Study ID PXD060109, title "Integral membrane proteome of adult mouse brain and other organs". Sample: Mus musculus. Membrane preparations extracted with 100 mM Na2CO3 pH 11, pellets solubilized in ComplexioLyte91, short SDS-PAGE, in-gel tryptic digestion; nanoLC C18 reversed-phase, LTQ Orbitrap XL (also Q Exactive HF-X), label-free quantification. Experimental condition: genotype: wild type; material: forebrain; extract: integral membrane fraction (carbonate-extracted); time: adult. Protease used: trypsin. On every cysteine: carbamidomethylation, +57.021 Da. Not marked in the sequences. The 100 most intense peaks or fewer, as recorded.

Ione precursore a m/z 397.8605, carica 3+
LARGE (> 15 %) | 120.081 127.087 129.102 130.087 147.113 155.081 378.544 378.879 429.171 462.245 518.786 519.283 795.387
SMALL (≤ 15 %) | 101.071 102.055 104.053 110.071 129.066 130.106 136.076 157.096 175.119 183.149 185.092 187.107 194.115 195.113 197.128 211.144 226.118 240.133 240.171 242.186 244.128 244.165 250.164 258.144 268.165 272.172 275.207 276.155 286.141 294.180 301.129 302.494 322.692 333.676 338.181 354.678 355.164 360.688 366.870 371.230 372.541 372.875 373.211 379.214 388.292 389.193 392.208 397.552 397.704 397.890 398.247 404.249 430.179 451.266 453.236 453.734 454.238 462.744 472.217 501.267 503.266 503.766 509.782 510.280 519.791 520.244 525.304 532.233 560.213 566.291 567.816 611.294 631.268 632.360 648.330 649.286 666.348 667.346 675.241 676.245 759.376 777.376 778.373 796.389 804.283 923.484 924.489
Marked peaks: nothing assigned
Top hit: no confident match
Measured neutral mass: 1190.560 Da